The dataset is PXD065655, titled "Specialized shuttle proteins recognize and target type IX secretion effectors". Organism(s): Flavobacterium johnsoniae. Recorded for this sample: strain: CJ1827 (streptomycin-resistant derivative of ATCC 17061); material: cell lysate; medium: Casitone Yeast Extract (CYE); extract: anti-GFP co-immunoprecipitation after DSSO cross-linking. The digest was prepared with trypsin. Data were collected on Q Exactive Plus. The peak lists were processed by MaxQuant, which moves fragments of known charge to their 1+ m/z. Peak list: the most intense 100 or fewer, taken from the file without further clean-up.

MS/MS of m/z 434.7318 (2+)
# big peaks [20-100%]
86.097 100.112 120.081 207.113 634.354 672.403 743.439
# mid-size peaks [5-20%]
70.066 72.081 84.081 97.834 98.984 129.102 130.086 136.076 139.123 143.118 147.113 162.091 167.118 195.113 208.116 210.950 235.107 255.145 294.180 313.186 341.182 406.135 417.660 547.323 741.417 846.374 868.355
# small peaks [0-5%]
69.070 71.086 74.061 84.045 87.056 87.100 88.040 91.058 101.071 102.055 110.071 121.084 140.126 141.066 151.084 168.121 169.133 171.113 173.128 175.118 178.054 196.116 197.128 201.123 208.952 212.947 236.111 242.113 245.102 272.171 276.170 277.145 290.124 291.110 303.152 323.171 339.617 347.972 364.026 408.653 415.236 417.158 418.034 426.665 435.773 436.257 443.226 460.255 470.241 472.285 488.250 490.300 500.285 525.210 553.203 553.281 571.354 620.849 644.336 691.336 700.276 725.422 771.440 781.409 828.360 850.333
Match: SFSGPVFK [99%]
Mods: none | Chemical formula: C42H61N9O11 | Monoisotopic mass: 867.4491 Da | Explained intensity: 40% | Cleavages seen: 5 of 7 | Source protein: Nicotinamidase-related amidase (SAMN05444388_10728, A0A1M5QGX3) | Position in protein: 82-89 | Species: Flavobacterium johnsoniae
Peak annotations: 70.066 is P immonium; 72.081 is V immonium; 84.081 is K-NH3 immonium; 120.081 is F immonium; 121.084 is F immonium+i; 129.102 is y1-H2O; 130.086 is y1-NH3; 147.113 is y1; 207.113 is a2; 208.116 is a2+i; 235.107 is b2; 236.111 is b2+i; 242.113 is int. SGP; 276.170 is y2-H2O; 294.180 is y2; 341.182 is int. SGPV; 490.300 is y4; 547.323 is y5; 634.354 is y6